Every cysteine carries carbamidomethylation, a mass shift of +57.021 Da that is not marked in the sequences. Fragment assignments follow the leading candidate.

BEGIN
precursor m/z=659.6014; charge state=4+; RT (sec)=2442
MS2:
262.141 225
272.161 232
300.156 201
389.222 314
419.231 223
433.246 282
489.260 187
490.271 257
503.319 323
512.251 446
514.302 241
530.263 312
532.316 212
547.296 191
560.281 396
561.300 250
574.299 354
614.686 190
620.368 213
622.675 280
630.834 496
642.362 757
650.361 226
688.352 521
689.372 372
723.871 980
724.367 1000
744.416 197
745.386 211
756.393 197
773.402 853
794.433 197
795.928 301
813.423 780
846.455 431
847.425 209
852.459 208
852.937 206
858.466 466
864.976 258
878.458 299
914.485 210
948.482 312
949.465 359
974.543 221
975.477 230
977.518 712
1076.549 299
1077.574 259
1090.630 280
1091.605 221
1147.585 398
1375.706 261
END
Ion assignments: [(262.14, "y2+"), (503.32, "y4+"), (689.37, "y6+"), (948.48, "y8+"), (1076.55, "y9+"), (1147.59, "y10+"), (574.30, "y10++"), (630.83, "y11++"), (688.35, "y12++"), (723.87, "y13++"), (773.40, "y14++"), (858.47, "y16++"), (756.39, "y21+++"), (977.52, "b10+"), (489.26, "b10++"), (1375.71, "b14+"), (530.26, "y9-NH3++"), (300.16, "int(ADL)"), (724.37, "y13++ 13C")]
Potential peptides:
1) VVGIHNATQGLVADLAQCVADKLDK, 99%
Formula: C113H191N33O37S
Error: -1.3 ppm
Cleavages seen: 13 of 24
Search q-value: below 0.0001
Source protein: DUF676 domain-containing protein (MXAN_6207, Q1CZ35)
Residues: 155-179
Species: Myxococcus xanthus
Observed mass: 2634.376 Da
Residues the ladder does not order: V1-I4, H5-Q9, C18-V19, A20-D21, K22-L23, D24-K25

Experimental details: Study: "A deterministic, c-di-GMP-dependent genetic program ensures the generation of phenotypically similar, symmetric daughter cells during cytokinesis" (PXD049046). The sample was taken from Myxococcus xanthus. Recorded for this sample: material: cells; treatment: biotin 100 µM and cephalexin 35 µg/ml; time: 4 h; medium: 1% CTT liquid medium; extract: streptavidin enrichment of biotinylated proteins, on-bead tryptic digest. Digestion: trypsin. Fragment spectra were generated by HCD and measured on Orbitrap Exploris 480.